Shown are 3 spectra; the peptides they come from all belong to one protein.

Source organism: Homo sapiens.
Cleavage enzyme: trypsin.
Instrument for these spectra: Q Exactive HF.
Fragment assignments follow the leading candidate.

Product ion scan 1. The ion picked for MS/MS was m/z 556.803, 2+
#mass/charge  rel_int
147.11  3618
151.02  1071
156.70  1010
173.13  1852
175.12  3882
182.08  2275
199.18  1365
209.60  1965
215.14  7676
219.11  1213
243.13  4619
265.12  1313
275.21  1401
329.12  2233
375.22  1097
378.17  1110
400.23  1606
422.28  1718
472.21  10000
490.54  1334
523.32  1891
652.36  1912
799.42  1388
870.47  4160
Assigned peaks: 147.11 (y1 +K); 275.21 (y2 +K); 422.28 (y3 +F); 523.32 (y4 +T); 652.36 (y5 +E); 799.42 (y6 +F); 870.47 (y7 +A); 243.13 (b2 +LE); 215.14 (a2); 219.11 (int(AF)); 378.17 (int(FET))
Best candidate: LEAFETFKK
Estimated probability: 99%
Could also be: -

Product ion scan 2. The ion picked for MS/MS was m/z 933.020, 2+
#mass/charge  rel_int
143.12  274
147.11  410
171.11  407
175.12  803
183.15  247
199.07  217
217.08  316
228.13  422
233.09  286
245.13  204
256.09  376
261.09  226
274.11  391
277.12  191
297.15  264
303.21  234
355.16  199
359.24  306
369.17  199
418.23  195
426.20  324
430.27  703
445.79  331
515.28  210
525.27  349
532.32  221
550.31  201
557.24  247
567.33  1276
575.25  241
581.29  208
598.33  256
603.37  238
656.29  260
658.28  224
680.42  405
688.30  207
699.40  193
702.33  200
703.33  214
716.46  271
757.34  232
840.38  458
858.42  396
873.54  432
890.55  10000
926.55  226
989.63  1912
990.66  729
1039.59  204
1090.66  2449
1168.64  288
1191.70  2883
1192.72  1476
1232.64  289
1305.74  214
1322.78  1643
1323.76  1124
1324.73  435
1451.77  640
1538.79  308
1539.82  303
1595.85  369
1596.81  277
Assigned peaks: 175.12 (y1 +R); 359.24 (y3 +AI); 430.27 (y4 +A); 567.33 (y5 +H); 680.42 (y6 +L); 890.55 (y8 +PL); 989.63 (y9 +V); 1090.66 (y10 +T); 1191.70 (y11 +T); 1322.78 (y12 +M); 1595.85 (y15 +GSE); 550.31 (y5-17); 873.54 (y8-17); 1305.74 (y12-17); 525.27 (b6-18); 757.34 (b8-18); 858.42 (b9-18); 143.12 (int(GL-28)); 171.11 (int(GL)); 199.07 (int(SE-18)); 217.08 (int(SE)); 228.13 (int(GLG)); 233.09 (int(MT)); 261.09 (int(EM)); 532.32 (int(PLLHA))
Best candidate: VGLGSEMTTVPLLHAAIR
Estimated probability: 99%
Could also be: -

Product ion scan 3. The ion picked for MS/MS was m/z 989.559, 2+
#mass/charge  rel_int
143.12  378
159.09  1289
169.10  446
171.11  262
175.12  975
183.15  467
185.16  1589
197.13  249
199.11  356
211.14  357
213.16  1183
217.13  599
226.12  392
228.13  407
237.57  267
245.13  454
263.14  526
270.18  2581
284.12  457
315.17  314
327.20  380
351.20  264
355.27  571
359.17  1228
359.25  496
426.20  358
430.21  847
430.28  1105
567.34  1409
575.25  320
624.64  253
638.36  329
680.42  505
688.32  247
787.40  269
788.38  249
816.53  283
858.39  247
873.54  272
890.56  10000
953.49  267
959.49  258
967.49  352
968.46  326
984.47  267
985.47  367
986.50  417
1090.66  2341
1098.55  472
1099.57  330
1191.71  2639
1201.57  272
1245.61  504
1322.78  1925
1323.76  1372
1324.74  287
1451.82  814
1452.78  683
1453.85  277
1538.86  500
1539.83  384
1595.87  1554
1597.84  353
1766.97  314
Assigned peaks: 175.12 (y1 +R); 359.25 (y3 +AI); 430.28 (y4 +A); 567.34 (y5 +H); 680.42 (y6 +L); 890.56 (y8 +PL); 1090.66 (y10 +TV); 1191.71 (y11 +T); 1322.78 (y12 +M); 1451.82 (y13 +E); 1538.86 (y14 +S); 1595.87 (y15 +G); 213.16 (b2 +LV); 270.18 (b3 +G); 787.40 (b8); 873.54 (y8-17); 638.36 (b7-18); 185.16 (a2); 143.12 (int(GL-28)); 171.11 (int(GL)); 183.15 (int(PL-28)); 197.13 (int(VP)); 211.14 (int(PL)); 228.13 (int(GLG)); 315.17 (int(GLGS)); 327.20 (int(VGLG))
Best candidate: LVGLGSEMTTVPLLHAAIR
Estimated probability: 99%
Could also be: -

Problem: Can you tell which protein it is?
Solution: Sorbitol dehydrogenase (SORD, Q00796).

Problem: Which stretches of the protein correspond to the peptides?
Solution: LVGLGSEMTTVPLLHAAIR (272-290), VGLGSEMTTVPLLHAAIR (273-290), LEAFETFKK (332-340).

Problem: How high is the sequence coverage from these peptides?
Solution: Coverage by residue: 28 of 357 (8%).